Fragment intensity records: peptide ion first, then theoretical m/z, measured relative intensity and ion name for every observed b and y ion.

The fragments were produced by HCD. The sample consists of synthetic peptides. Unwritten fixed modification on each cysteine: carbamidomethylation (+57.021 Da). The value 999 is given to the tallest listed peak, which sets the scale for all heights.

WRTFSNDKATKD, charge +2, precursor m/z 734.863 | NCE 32
262.140, 491 "y2";
363.187, 376 "y3";
434.225, 253 "y4";
553.773, 549 "b9(2+)";
562.320, 394 "y5";
604.296, 406 "b10(2+)";
668.344, 999 "b11(2+)";
907.406, 925 "b7";
1035.501, 444 "b8";
1106.538, 692 "b9";
1207.585, 304 "b10"

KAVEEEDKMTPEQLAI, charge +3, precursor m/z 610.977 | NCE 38
132.102, 999 "y1";
200.139, 201 "b2";
203.139, 641 "y2";
299.208, 245 "b3";
428.250, 143 "b4";
557.293, 160 "b5";
581.276, 443 "b10(2+)";
629.803, 67 "b11(2+)";
686.336, 170 "b6";
694.324, 254 "b12(2+)";
758.353, 144 "b13(2+)";
801.362, 331 "b7";
929.457, 112 "b8";
1060.498, 88 "b9";
1161.546, 208 "b10"

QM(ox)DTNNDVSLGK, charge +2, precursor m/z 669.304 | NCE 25
147.113, 108 "y1";
204.134, 857 "y2";
276.101, 180 "b2";
317.218, 339 "y3";
391.128, 33 "b3";
404.250, 999 "y4";
423.719, 7 "y8(2+)";
474.243, 34 "y9(2+)";
492.176, 22 "b4";
503.319, 289 "y5";
531.757, 43 "y10(2+)";
605.274, 65 "y11(2+)";
606.219, 13 "b5";
618.346, 256 "y6";
720.262, 7 "b6";
732.389, 335 "y7";
835.289, 35 "b7";
846.432, 435 "y8";
934.357, 31 "b8";
947.479, 196 "y9";
1021.389, 16 "b9";
1062.506, 482 "y10";
1134.473, 24 "b10";
1191.495, 13 "b11";
1209.542, 34 "y11"

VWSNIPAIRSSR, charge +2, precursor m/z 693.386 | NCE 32
175.119, 386 "y1";
262.151, 39 "y2";
286.155, 722 "b2";
349.183, 133 "y3";
373.187, 136 "b3";
393.733, 392 "y7(2+)";
450.275, 141 "y8(2+)";
487.230, 274 "b4";
505.284, 60 "y4";
507.296, 104 "y9(2+)";
550.812, 365 "y10(2+)";
600.314, 235 "b5";
643.852, 629 "y11(2+)";
786.458, 999 "y7";
899.542, 51 "y8";
1013.585, 52 "y9";
1037.589, 47 "b9";
1100.617, 387 "y10";
1211.653, 166 "b11"

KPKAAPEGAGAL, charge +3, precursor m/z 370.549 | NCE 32
132.102, 999 "y1";
203.139, 84 "y2";
226.155, 104 "b2";
297.192, 108 "b6(2+)";
354.250, 17 "b3";
361.713, 64 "b7(2+)";
388.219, 12 "y5";
390.224, 264 "b8(2+)";
425.743, 242 "b9(2+)";
454.253, 247 "b10(2+)";
489.772, 31 "b11(2+)";
496.324, 190 "b5";
593.377, 27 "b6";
722.420, 99 "b7";
779.441, 339 "b8";
907.500, 356 "b10"

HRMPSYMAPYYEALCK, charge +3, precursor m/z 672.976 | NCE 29
147.113, 151 "y1";
305.150, 33 "b5(2+)";
307.143, 153 "y2";
386.682, 482 "b6(2+)";
420.228, 51 "y3";
452.202, 767 "b7(2+)";
473.721, 162 "y7(2+)";
487.720, 799 "b8(2+)";
491.265, 169 "y4";
522.247, 894 "y8(2+)";
536.247, 112 "b9(2+)";
609.293, 164 "b5";
620.307, 163 "y5";
772.356, 565 "b6";
783.371, 521 "y6";
799.350, 37 "b13(2+)";
903.396, 402 "b7";
946.434, 584 "y7";
974.434, 693 "b8";
1043.487, 999 "y8";
1114.524, 280 "y9";
1234.550, 35 "b10";
1245.564, 40 "y10"

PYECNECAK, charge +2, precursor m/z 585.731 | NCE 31
147.113, 36 "y1";
218.150, 110 "y2";
261.123, 649 "b2";
390.166, 389 "b3";
537.205, 50 "y8(2+)";
550.197, 281 "b4";
621.266, 270 "y5";
781.297, 598 "y6";
910.339, 999 "y7";
953.313, 107 "b7";
1073.403, 672 "y8"

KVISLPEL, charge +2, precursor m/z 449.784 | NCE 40
132.102, 795 "y1";
228.171, 79 "b2";
261.145, 60 "y2";
341.255, 249 "b3";
358.197, 406 "y3";
428.287, 250 "b4";
471.281, 17 "y4";
541.371, 999 "b5";
638.424, 21 "b6";
767.466, 37 "b7"

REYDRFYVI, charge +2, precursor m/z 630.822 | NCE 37
132.102, 181 "y1";
231.170, 134 "y2";
286.151, 165 "b2";
360.675, 681 "b5(2+)";
434.209, 102 "b6(2+)";
449.214, 186 "b3";
515.741, 281 "b7(2+)";
564.241, 999 "b4";
565.275, 240 "b8(2+)";
697.403, 480 "y5";
975.493, 361 "y7";
1104.536, 346 "y8"

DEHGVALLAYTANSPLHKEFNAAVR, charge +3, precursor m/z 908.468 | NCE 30
175.119, 680 "y1";
382.136, 247 "b3";
439.157, 486 "b4";
538.226, 313 "b5";
609.263, 415 "b6";
641.357, 385 "y11(2+)";
806.416, 265 "y7";
827.937, 341 "y15(2+)";
835.431, 305 "b8";
909.468, 388 "y16(2+)";
944.987, 699 "y17(2+)";
1001.529, 678 "y18(2+)";
1058.071, 650 "y19(2+)";
1093.589, 999 "y20(2+)";
1171.634, 785 "y22(2+)";
1241.616, 782 "b12";
1281.706, 283 "y11"

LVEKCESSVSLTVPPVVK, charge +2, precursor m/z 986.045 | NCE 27
147.113, 12 "y1";
213.160, 54 "b2";
246.181, 32 "y2";
342.202, 36 "b3";
442.302, 68 "y4";
470.297, 25 "b4";
539.355, 999 "y5";
630.328, 67 "b5";
638.424, 50 "y6";
667.337, 16 "b12(2+)";
739.471, 60 "y7";
759.371, 54 "b6";
815.448, 146 "y15(2+)";
846.403, 24 "b7";
852.555, 37 "y8";
879.969, 136 "y16(2+)";
929.503, 21 "y17(2+)";
933.435, 21 "b8";
939.587, 152 "y9";
1032.503, 65 "b9";
1038.656, 37 "y10";
1119.535, 27 "b10";
1125.688, 61 "y11";
1212.720, 93 "y12";
1232.619, 48 "b11";
1333.667, 51 "b12";
1341.762, 72 "y13";
1432.735, 225 "b13";
1501.793, 149 "y14";
1529.788, 17 "b14";
1629.888, 16 "y15";
1758.931, 11 "y16"

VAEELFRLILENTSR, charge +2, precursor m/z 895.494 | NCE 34
171.113, 309 "b2";
175.119, 674 "y1";
262.151, 171 "y2";
300.155, 231 "b3";
363.199, 98 "y3";
429.198, 227 "b4";
477.242, 629 "y4";
542.282, 100 "b5";
551.322, 121 "y9(2+)";
606.284, 197 "y5";
624.857, 112 "y10(2+)";
681.399, 661 "y11(2+)";
689.350, 69 "b6";
719.368, 413 "y6";
745.920, 999 "y12(2+)";
810.441, 81 "y13(2+)";
832.452, 414 "y7";
845.452, 213 "b7";
945.536, 575 "y8";
958.536, 150 "b8";
1071.620, 378 "b9";
1184.704, 294 "b10";
1313.746, 561 "b11";
1427.789, 149 "b12";
1528.837, 89 "b13";
1615.869, 167 "b14"

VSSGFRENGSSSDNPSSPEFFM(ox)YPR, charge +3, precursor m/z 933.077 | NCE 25
175.119, 43 "y1";
187.108, 38 "b2";
272.172, 127 "y2";
435.235, 114 "y3";
551.755, 546 "y8(2+)";
582.270, 70 "y4";
595.271, 134 "y9(2+)";
655.784, 86 "b13(2+)";
687.313, 422 "y11(2+)";
712.805, 276 "b14(2+)";
729.339, 198 "y5";
744.335, 69 "y12(2+)";
804.848, 85 "b16(2+)";
848.364, 112 "b17(2+)";
876.407, 233 "y6";
877.416, 139 "b8";
1005.450, 101 "y7";
1021.470, 103 "b10";
1102.503, 999 "y8";
1108.502, 66 "b11";
1189.535, 302 "y9";
1262.545, 55 "y22(2+)";
1276.567, 85 "y10";
1310.561, 226 "b13";
1373.620, 228 "y11";
1424.604, 371 "b14";
1695.720, 102 "b17"